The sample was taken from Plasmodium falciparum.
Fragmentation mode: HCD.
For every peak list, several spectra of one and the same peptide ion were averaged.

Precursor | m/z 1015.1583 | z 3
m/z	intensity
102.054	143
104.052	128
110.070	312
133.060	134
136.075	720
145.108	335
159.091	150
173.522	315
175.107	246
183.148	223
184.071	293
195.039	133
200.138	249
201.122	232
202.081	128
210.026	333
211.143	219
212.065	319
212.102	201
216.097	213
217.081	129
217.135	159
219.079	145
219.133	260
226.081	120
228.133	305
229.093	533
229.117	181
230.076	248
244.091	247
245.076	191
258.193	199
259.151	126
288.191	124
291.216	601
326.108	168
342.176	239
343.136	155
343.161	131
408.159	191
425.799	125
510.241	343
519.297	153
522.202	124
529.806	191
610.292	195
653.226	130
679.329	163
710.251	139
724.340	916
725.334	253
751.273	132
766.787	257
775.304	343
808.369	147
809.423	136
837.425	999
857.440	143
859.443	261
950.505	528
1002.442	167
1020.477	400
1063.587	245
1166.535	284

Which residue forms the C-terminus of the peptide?
K (lysine).

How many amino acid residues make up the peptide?
The peptide has 23 residues.

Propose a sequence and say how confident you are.
(itraq4)-YSTNNIIINNMNNNIFPNEC(cam)NNK(itraq4) (high)

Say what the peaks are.
imm. E at 102.054, imm. M at 104.052, imm. Y at 136.075, intact tag at 145.108, y1 at 291.216, internal-NNI at 342.176, internal-NNN at 343.136, y7^2+ at 510.241, y3 at 519.297, b4 at 610.292, y4 at 679.329, b5 at 724.340, b5 isotope at 725.334, y5 at 808.369, a6 at 809.423, b6 at 837.425, b7 at 950.505, y7-NH3 at 1002.442, b8 at 1063.587, y8 at 1166.535

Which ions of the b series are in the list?
b4, b5, b6, b7 and b8.

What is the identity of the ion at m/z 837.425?
You are looking at b6 at m/z 837.425, which corresponds to the first 6 residues (YSTNNI), charge 1+.